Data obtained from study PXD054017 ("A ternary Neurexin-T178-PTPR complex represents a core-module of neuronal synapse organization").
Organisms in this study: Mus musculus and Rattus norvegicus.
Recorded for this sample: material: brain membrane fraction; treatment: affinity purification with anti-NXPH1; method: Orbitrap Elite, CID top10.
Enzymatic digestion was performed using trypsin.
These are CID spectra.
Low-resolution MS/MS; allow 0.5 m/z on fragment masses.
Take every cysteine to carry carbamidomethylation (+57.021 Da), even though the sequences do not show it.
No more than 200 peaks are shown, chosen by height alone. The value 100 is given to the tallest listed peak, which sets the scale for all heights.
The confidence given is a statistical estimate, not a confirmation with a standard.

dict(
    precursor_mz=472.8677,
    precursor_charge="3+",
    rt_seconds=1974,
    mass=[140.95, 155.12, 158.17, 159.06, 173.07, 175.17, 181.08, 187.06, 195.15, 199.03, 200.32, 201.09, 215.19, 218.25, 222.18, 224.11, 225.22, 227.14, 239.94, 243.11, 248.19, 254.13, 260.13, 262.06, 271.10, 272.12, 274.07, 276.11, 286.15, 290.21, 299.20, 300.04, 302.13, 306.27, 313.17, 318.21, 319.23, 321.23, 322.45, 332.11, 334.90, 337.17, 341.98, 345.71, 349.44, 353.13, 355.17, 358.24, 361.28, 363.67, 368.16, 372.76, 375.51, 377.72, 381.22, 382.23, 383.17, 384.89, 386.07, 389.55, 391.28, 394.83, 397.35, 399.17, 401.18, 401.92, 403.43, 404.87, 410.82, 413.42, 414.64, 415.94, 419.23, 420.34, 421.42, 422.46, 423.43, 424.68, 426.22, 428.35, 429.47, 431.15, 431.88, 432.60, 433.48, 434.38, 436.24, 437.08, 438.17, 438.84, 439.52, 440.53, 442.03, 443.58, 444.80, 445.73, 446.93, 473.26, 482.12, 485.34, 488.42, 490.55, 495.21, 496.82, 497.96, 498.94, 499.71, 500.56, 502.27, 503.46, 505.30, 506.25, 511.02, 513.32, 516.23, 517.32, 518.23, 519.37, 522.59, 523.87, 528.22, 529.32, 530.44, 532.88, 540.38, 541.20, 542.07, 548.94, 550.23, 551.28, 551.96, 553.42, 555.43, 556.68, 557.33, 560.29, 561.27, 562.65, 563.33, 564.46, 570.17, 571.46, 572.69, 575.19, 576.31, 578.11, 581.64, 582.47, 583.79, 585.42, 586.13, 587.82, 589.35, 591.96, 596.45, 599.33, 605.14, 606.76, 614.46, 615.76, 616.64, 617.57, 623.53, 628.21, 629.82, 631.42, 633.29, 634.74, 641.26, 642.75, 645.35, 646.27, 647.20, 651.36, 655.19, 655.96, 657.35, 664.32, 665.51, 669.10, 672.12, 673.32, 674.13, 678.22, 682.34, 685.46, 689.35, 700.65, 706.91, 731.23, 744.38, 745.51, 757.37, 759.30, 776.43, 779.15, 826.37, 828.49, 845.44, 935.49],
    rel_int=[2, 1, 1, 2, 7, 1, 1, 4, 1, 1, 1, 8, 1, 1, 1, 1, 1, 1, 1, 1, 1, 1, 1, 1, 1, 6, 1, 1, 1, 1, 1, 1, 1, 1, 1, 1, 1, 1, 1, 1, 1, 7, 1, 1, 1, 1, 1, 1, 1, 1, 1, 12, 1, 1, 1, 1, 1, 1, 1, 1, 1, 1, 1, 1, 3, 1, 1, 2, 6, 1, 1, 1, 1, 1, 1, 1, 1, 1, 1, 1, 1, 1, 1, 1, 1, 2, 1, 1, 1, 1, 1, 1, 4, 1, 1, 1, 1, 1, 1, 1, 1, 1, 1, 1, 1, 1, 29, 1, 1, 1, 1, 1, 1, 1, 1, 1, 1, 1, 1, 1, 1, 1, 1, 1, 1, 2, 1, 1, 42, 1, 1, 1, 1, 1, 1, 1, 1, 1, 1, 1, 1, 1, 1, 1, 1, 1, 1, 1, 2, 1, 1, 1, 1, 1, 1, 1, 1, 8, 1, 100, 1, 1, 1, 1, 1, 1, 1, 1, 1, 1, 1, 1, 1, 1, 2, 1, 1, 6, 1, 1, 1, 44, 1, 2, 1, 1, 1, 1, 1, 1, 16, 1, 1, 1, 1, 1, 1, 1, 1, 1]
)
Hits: {"ADMTDEEFM(ox)RR": "very high, 99%"}
Mods: oxidation on M9 | Molecular formula: C56H89N17O22S2 | Theoretical neutral mass: 1415.5809 Da | Precursor error: +0.2 ppm | Cleavages seen: 5 of 10 | Precursor neutral mass: 1415.581 Da | Residues the ladder does not order: E6-R11
Annotation:
b2: 187.06
b4-H2O 2+: 201.09
b4-H2O: 401.18
y9 3+: 410.82
y6 2+: 442.03
y7 2+: 499.71
y8 2+: 550.23
y9-H2O 2+: 606.76
y9 2+: 615.76
y10-H2O 2+: 664.32
y10 2+: 673.32